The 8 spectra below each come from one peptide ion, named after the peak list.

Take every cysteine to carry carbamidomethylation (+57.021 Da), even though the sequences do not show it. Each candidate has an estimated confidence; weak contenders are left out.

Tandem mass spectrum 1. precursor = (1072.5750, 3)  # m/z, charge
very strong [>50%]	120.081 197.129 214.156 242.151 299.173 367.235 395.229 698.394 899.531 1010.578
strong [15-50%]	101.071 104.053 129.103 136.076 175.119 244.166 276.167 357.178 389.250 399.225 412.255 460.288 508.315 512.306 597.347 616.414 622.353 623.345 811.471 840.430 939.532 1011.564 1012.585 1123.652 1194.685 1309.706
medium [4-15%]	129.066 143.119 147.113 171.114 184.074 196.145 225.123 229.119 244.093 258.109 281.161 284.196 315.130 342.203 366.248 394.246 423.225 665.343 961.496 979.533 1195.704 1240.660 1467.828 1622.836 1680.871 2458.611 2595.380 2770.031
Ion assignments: 1010.578 -> y9+ | 698.394 -> y6+ | 395.229 -> b4-NH3+ | 242.151 -> b2+ | 214.156 -> a2+ | 299.173 -> b3+ | 939.532 -> y8+ | 623.345 -> b6-NH3+ | 175.119 -> y1+ | 811.471 -> y7+ | 508.315 -> b5-NH3+ | 597.347 -> y5+ | 622.353 -> b6-H2O+ | 460.288 -> y4+ | 1309.706 -> y12+ | 1194.685 -> y11+ | 1123.652 -> y10+ | 101.071 -> a1+ | 389.250 -> y3+ | 840.430 -> y16++ | 412.255 -> b4+ | 276.167 -> y2+ | 399.225 -> int GLLD | 357.178 -> int LDQ | 284.196 -> int LGL | 229.119 -> int LD | 171.114 -> int LG | 1622.836 -> y15+ | 315.130 -> int DQA | 394.246 -> b4-H2O+ | 342.203 -> int LLD | 961.496 -> y18++ | 281.161 -> b3-H2O+ | 244.093 -> int DQ | 225.123 -> b2-NH3+ | 143.119 -> int LG-CO
Top hit: QLGLLDILDQALQNGPSEDAIAQITHAITR as its M+1 isotope
Match probability: 90%
Other candidates: none in contention
Calculated monoisotopic mass: 3213.6994 Da | Bond coverage: 18 of 29 | Species: Neurospora crassa

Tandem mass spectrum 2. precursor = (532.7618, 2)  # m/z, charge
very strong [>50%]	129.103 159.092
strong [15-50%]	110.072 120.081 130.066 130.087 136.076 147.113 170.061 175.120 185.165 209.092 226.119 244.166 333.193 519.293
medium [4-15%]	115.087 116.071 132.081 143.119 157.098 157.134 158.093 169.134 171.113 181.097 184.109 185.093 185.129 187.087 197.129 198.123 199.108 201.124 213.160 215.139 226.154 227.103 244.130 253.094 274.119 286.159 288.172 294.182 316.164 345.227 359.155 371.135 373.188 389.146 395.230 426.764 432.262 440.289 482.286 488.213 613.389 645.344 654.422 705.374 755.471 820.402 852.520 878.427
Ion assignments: 129.103 -> y1-H2O+ | 159.092 -> immonium W | 333.193 -> y2+ | 147.113 -> y1+ | 226.119 -> b2-H2O+ | 130.087 -> y1-NH3+ | 371.135 -> int DSW-H2O | 389.146 -> int DSW | 820.402 -> y6+ | 316.164 -> y2-NH3+ | 359.155 -> b3+ | 373.188 -> int SWV | 432.262 -> y3+ | 705.374 -> y5+ | 227.103 -> b2-NH3+ | 244.130 -> b2+ | 488.213 -> int DSWV
Top hit: DKDSWVWK as its M+1 isotope
Match probability: 98%
Other candidates: none in contention
Calculated monoisotopic mass: 1062.5134 Da | Bond coverage: 5 of 7 | Species: Neurospora crassa

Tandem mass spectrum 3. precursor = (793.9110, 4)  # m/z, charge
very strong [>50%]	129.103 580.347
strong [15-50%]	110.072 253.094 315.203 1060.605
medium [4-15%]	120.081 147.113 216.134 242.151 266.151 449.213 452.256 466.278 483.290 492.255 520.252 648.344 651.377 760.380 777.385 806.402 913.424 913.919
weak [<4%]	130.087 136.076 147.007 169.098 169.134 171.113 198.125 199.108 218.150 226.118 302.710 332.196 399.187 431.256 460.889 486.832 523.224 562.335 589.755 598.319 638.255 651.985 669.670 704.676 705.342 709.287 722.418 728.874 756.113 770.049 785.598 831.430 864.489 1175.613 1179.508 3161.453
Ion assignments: 129.103 -> y1-H2O+ | 580.347 -> y6+ | 315.203 -> y3+ | 110.072 -> immonium H | 1060.605 -> y12+ | 520.252 -> int PVDHA | 266.151 -> int APP | 648.344 -> y14-NH3++ | 449.213 -> int PVDH | 147.113 -> y1+ | 483.290 -> b5+ | 806.402 -> b8+ | 492.255 -> b15+++ | 651.377 -> y7+ | 242.151 -> b5++ | 722.418 -> y8+ | 864.489 -> y10+ | 704.676 -> b21+++ | 598.319 -> b6+ | 218.150 -> y2+ | 728.874 -> b15-H2O++ | 770.049 -> b23+++ | 399.187 -> int PTEA | 130.087 -> y1-NH3+
Top hit: ASKPVDHAKPTEAAADAAQHDPVAAAAPPAPAK as its M+1 isotope
Match probability: 90%
Other candidates: none in contention
Calculated monoisotopic mass: 3170.6109 Da | Bond coverage: 12 of 32 | Species: Neurospora crassa

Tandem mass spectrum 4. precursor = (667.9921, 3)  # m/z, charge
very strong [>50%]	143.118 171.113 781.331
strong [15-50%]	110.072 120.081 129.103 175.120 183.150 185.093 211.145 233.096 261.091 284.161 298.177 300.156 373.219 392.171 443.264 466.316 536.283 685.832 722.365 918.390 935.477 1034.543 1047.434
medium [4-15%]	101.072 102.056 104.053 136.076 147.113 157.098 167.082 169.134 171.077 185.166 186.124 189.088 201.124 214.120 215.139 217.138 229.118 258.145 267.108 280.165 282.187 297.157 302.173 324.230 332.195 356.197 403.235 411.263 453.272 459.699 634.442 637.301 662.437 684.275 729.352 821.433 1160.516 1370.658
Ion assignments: 143.118 -> a2+ | 781.331 -> y6+ | 171.113 -> b2+ | 918.390 -> y7+ | 300.156 -> b3+ | 185.093 -> int SP | 1047.434 -> y8+ | 211.145 -> int PL | 110.072 -> immonium H | 261.091 -> int EM | 298.177 -> int ISP | 392.171 -> y3+ | 175.120 -> y1+ | 685.832 -> y11++ | 233.096 -> int EM-CO | 183.150 -> int PL-CO | 104.053 -> immonium M | 1160.516 -> y9+ | 324.230 -> int PLL | 453.272 -> int PLLE | 136.076 -> immonium Y | 729.352 -> y12++ | 167.082 -> int SP-H2O | 201.124 -> int IS | 1370.658 -> y11+ | 459.699 -> y7++ | 102.056 -> immonium E | 280.165 -> int ISP-H2O | 684.275 -> y5+ | 229.118 -> int VE | 637.301 -> y10++ | 157.098 -> int SP-CO | 267.108 -> int EH | 411.263 -> int ISPL
Top hit: AVEMISPLLEHPYEGCR as its M+1 isotope
Match probability: 99%
Other candidates: none in contention
Calculated monoisotopic mass: 1999.9496 Da | Bond coverage: 12 of 16 | Species: Neurospora crassa

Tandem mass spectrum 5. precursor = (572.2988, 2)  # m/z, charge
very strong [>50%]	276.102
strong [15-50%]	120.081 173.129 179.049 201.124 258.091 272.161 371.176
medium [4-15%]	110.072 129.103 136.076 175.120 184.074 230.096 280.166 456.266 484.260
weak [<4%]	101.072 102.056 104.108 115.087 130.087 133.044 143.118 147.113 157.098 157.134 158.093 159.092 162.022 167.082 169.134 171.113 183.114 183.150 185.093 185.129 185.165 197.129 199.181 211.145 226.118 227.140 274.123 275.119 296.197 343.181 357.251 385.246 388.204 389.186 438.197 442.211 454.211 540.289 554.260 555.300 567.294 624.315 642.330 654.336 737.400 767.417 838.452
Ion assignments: 276.102 -> y2+ | 371.176 -> y3-H2O+ | 179.049 -> y1+ | 258.091 -> y2-H2O+ | 272.161 -> b3+ | 201.124 -> b2+ | 173.129 -> a2+ | 484.260 -> y4-H2O+ | 157.134 -> int AI-CO | 133.044 -> immonium C(cam) | 385.246 -> b4+ | 442.211 -> int AIPC | 274.123 -> int CL | 183.150 -> int IP-CO | 624.315 -> b6-H2O+ | 357.251 -> a4+ | 171.113 -> int VA | 183.114 -> b2-H2O+ | 642.330 -> b6+ | 211.145 -> int IP | 389.186 -> y3+ | 737.400 -> b7-H2O+ | 143.118 -> int VA-CO | 185.129 -> int AI
Top hit: TVAIPCLIPC
Match probability: 99%
Other candidates: none in contention
Calculated monoisotopic mass: 1142.5828 Da | Error: +0.2 ppm | Bond coverage: 7 of 9 | Species: Neurospora crassa

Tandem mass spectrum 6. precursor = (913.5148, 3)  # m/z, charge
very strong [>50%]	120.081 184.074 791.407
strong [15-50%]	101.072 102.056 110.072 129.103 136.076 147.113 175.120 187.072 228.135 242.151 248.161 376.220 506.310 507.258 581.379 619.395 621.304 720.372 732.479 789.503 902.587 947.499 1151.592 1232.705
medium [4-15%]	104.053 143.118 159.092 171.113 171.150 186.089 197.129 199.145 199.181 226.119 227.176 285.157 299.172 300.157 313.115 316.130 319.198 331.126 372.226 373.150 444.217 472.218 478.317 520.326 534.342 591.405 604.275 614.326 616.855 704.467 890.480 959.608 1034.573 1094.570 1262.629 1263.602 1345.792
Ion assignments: 120.081 -> immonium F | 791.407 -> y8+ | 1232.705 -> b13+ | 621.304 -> y6+ | 947.499 -> y10+ | 129.103 -> y1-H2O+ | 619.395 -> b6+ | 1151.592 -> y12+ | 732.479 -> b7+ | 376.220 -> y4+ | 902.587 -> b9+ | 506.310 -> b5+ | 720.372 -> y7+ | 507.258 -> y5+ | 228.135 -> int GLG | 242.151 -> int LQ | 101.072 -> immonium Q | 187.072 -> int GE | 248.161 -> y2+ | 789.503 -> b8+ | 110.072 -> immonium H | 102.056 -> immonium E | 147.113 -> y1+ | 1094.570 -> y11+ | 299.172 -> int LQG | 616.855 -> b13++ | 1345.792 -> b14+ | 171.113 -> int GL | 171.150 -> a2+ | 1262.629 -> y13-NH3+ | 199.181 -> int II-CO | 227.176 -> int II | 143.118 -> int GL-CO | 890.480 -> y9+ | 186.089 -> int QG | 285.157 -> int AVN | 478.317 -> a5+ | 319.198 -> y3+ | 959.608 -> b10+ | 331.126 -> int GSGE | 199.145 -> b2+ | 604.275 -> y6-NH3+ | 104.053 -> immonium M | 300.157 -> int GEI
Top hit: VVGLHIIGLGSGEILQGFGVAVNMGATK as its M+1 isotope
Match probability: 95%
Other candidates: none in contention
Calculated monoisotopic mass: 2736.4997 Da | Bond coverage: 21 of 27 | Species: Neurospora crassa

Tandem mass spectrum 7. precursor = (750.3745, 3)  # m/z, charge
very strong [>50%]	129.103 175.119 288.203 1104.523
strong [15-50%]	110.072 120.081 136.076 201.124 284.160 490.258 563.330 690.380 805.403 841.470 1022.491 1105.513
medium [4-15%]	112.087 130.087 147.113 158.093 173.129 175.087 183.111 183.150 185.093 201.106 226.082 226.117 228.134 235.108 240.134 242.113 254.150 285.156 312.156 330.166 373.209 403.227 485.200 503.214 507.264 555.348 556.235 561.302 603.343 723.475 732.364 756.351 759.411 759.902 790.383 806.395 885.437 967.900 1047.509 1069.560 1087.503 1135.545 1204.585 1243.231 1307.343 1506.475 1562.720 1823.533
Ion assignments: 288.203 -> y2+ | 175.119 -> y1+ | 1104.523 -> y10+ | 690.380 -> y6+ | 805.403 -> y7+ | 284.160 -> b3-H2O+ | 490.258 -> y4+ | 201.124 -> b2+ | 603.343 -> y5+ | 173.129 -> a2+ | 1087.503 -> y10-NH3+ | 158.093 -> y1-NH3+ | 373.209 -> b4+ | 112.087 -> immonium R-NH3 | 1047.509 -> y9+ | 183.111 -> b2-H2O+ | 885.437 -> b10-H2O+ | 403.227 -> y3+ | 228.134 -> int AVG
Top hit: LSTAVTDSGAAAVGNQDSLSDIR as its M+1 isotope
Match probability: 98%
Other candidates: none in contention
Calculated monoisotopic mass: 2247.0979 Da | Bond coverage: 11 of 22 | Species: Neurospora crassa

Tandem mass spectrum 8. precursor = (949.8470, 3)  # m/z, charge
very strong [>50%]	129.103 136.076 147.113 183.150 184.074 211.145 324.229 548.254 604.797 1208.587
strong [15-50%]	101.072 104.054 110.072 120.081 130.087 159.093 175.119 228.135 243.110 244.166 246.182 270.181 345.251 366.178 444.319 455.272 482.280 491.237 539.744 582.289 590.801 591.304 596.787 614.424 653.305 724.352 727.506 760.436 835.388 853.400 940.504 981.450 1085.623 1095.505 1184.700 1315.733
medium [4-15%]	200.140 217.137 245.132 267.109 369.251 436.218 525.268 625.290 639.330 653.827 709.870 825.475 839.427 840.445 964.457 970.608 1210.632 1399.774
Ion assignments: 129.103 -> y1-H2O+ | 604.797 -> b11++ | 548.254 -> b10++ | 324.229 -> int LPI | 147.113 -> y1+ | 1208.587 -> b11+ | 444.319 -> y4+ | 614.424 -> y6+ | 246.182 -> y2+ | 1095.505 -> b10+ | 345.251 -> y3+ | 1085.623 -> y10+ | 853.400 -> b8+ | 1184.700 -> y11+ | 130.087 -> y1-NH3+ | 981.450 -> b9+ | 110.072 -> immonium H | 101.072 -> immonium Q | 727.506 -> y7+ | 104.054 -> immonium M | 491.237 -> b9++ | 539.744 -> b10-NH3++ | 270.181 -> int GIV | 1315.733 -> y12+ | 455.272 -> int PILM | 835.388 -> b8-H2O+ | 369.251 -> int GIVV | 709.870 -> b13++
Top hit: MGAQQHTVQNLPILMVDNELGIVVVK as its M+1 isotope
Match probability: 99%
Other candidates: none in contention
Calculated monoisotopic mass: 2845.5194 Da | Bond coverage: 14 of 25 | Species: Neurospora crassa

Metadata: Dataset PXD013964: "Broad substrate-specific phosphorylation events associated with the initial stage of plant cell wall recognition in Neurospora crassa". Sample source (organism): Neurospora crassa. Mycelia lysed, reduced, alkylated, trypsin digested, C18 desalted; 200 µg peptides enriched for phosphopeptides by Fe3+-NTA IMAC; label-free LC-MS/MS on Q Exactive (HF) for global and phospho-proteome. Conditions of this sample: strain: FGSC 2489; genotype: wild type; medium: Vogel's salts, pre-grown on 2% sucrose; treatment: D-xylose; dose: 2 mM; time: 2 minute. Proteins were proteolysed with trypsin.